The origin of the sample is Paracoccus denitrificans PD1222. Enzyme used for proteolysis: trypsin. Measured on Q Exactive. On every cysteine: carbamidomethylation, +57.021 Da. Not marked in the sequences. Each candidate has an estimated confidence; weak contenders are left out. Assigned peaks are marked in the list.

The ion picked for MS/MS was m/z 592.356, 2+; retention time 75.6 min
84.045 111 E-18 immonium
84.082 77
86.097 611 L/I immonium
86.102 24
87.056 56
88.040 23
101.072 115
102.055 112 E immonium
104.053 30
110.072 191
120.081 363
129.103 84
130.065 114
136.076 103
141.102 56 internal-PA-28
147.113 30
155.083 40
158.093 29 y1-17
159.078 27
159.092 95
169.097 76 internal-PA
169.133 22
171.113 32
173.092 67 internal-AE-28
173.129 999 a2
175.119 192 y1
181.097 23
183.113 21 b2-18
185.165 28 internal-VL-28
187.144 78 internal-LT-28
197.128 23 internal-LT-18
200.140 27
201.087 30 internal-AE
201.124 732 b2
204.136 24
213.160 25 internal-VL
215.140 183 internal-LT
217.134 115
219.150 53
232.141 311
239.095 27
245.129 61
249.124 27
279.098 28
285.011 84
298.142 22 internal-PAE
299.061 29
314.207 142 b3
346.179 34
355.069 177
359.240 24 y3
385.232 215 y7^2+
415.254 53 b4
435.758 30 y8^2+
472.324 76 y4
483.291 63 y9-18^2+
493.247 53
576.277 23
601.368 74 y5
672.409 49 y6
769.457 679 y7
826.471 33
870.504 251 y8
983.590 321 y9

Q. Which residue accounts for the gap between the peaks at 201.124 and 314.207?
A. The step is 113.083; leucine or isoleucine (L/I) has residue mass 113.084 and matches it.

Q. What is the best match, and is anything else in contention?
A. TVLTPAELALR (99%)

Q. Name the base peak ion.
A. The ion a2 gives the peak at m/z 173.129; it corresponds to the first 2 residues (TV), charge 1+, minus CO.

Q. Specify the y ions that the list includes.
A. y1, y3, y4, y5, y6, y7, y8 and y9.